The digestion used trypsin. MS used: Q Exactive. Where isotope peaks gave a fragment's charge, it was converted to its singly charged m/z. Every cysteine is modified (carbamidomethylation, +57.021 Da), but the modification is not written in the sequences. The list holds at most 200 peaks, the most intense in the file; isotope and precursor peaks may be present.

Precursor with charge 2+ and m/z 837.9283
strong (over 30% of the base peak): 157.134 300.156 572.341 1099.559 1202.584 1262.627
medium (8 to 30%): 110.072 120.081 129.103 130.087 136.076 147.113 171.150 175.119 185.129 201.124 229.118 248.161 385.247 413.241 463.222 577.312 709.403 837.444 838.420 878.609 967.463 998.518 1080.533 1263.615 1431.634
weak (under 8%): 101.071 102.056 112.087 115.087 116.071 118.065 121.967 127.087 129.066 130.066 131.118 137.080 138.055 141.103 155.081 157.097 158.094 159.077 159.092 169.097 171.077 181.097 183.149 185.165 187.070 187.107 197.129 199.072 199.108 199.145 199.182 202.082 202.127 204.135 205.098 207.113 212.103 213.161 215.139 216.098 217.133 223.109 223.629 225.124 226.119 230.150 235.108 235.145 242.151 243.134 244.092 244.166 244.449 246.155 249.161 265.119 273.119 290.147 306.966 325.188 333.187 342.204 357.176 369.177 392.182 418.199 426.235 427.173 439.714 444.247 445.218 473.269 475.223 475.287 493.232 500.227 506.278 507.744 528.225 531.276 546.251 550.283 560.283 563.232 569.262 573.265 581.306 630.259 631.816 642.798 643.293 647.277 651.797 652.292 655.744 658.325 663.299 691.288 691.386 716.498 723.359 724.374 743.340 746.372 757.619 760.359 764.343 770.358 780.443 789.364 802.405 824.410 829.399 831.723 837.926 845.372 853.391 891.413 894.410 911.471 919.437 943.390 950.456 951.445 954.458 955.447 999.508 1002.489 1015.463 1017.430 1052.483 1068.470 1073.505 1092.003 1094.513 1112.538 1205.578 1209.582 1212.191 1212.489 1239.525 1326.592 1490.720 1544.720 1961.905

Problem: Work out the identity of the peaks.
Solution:
m/z 147.113: y1 +K
m/z 248.161: y2 +T
m/z 475.287: y4 +NI
m/z 572.341: y5 +P
m/z 709.403: y6 +H
m/z 780.443: y7 +A
m/z 911.471: y8 +M
m/z 998.518: y9 +S
m/z 1099.559: y10 +T
m/z 550.283: y10²⁺
m/z 1262.627: y11 +Y
m/z 631.816: y11²⁺
m/z 1490.720: y13 +DI
m/z 802.405: y14²⁺ +I
m/z 185.129: b2 +AI
m/z 300.156: b3 +D
m/z 413.241: b4 +I
m/z 129.103: y1-H2O
m/z 130.087: y1-NH3
m/z 230.150: y2-H2O
m/z 691.386: y6-H2O
m/z 746.372: b7-H2O
m/z 157.134: a2
m/z 385.247: a4
m/z 837.926: prec²⁺
m/z 197.129: IT-H2O internal
m/z 201.124: ID-CO internal
m/z 212.103: PN internal
m/z 215.139: IT internal
m/z 229.118: ID internal
m/z 265.119: YT internal
m/z 325.188: PNI internal
m/z 342.204: IDI internal
m/z 392.182: DIY internal
m/z 426.235: PNIT internal
m/z 493.232: DIYT internal
m/z 110.072: Imm-H
m/z 136.076: Imm-Y
m/z 137.080: Imm-Y+i
m/z 202.127: ID-CO internal+i

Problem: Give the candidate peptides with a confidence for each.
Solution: AIDIYTSMAHPNITK, confident, 99%